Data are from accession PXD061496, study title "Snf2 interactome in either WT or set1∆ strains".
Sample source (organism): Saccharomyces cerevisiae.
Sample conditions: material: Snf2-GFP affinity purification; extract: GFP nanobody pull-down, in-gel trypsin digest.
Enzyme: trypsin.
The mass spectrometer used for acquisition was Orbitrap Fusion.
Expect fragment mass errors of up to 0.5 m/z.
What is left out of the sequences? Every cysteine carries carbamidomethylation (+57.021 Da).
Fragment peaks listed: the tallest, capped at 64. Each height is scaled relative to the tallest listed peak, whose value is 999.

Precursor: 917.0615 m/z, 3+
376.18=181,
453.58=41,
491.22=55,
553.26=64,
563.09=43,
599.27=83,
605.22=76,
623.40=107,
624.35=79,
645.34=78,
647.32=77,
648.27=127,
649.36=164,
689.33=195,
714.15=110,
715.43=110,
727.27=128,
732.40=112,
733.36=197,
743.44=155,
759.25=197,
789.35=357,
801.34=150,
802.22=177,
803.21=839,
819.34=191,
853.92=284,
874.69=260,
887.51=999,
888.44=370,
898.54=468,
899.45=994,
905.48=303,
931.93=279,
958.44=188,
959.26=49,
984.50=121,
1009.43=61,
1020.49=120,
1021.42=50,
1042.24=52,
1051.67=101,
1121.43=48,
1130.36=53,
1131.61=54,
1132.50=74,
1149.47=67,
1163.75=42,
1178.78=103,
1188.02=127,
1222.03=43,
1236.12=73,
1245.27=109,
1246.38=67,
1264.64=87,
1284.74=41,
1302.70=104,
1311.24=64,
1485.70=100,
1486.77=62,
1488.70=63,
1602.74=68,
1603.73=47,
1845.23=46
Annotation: b7 (887.51), b7+i (888.44), y9 (905.48), y18^2 (931.93), y24^3 or y17-H2O^2 (874.69), y7 (733.36), y4 (376.18), b5 (649.36), b13^2 (743.44), b14^2 (801.34), b8 (984.50), y10 (1020.49), b6-H2O (732.40), y7-H2O (715.43), b22^2 (1245.27), b21-H2O^2 (1178.78), b13 (1485.70), y12 or b23-H2O^2 (1264.64), y6 (605.22), y11-NH3 (1132.50), b22-H2O^2 (1236.12), y11 (1149.47), y24^2 (1311.24), b13+i (1486.77), y5 (491.22), y11-H2O (1131.61), b20^2 (1130.36), y10+i (1021.42)
Peptide call: KYDEITHPPSTTDDEN(+0.98)GDKNDN(+0.98)GGK, 90% or KYDEITHPPSTTDDEN(+0.98)GDKN(+0.98)DNGGK, 10%
Same sequence; the site is what is uncertain.
Precursor mass error: -0.3 ppm
Source protein: SWI/SNF complex subunit SWI3 (SWI3, P32591)
Residues: 463-487
Taxon: Saccharomyces cerevisiae
Order not fixed by the main ion series: Y2-I5, T6-H7, P9-D13, G17-D18, G23-K25